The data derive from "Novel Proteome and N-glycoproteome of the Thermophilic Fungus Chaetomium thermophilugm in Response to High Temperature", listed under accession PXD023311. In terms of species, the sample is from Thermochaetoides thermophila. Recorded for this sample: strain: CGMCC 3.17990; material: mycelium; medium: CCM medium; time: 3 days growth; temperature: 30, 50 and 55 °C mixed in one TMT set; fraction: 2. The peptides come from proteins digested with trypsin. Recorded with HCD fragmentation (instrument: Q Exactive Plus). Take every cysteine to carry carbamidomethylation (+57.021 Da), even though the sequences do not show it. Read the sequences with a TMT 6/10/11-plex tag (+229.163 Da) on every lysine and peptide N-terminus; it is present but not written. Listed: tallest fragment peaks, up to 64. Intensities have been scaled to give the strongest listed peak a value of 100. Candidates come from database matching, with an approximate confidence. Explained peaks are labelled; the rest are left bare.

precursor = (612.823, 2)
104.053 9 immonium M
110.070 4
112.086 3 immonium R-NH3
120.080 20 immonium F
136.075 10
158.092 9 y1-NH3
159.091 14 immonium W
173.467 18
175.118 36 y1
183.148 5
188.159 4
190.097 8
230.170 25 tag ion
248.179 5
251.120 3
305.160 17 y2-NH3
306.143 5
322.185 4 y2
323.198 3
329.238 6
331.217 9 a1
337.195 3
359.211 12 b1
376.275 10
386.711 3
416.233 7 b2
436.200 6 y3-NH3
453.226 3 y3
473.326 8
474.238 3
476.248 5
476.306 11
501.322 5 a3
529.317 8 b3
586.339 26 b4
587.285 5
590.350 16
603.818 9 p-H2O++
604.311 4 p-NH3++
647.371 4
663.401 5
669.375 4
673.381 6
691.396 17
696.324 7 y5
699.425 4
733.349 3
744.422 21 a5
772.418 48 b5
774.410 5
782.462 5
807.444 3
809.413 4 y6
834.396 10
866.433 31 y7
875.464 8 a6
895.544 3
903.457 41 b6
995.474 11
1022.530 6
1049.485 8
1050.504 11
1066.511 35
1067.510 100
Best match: EGLGWMFR [99%]
Theoretical neutral mass: 1223.6324 Da
Explained intensity: 51%
Cleavages seen: 7 of 7
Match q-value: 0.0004
Source protein: Putative mitochondrial dicarboxylate protein (CTHT_0016040, G0S255)
Residues: 285-292
Species: Chaetomium thermophilum
Neutral mass: 1223.631 Da
Order taken from the database: none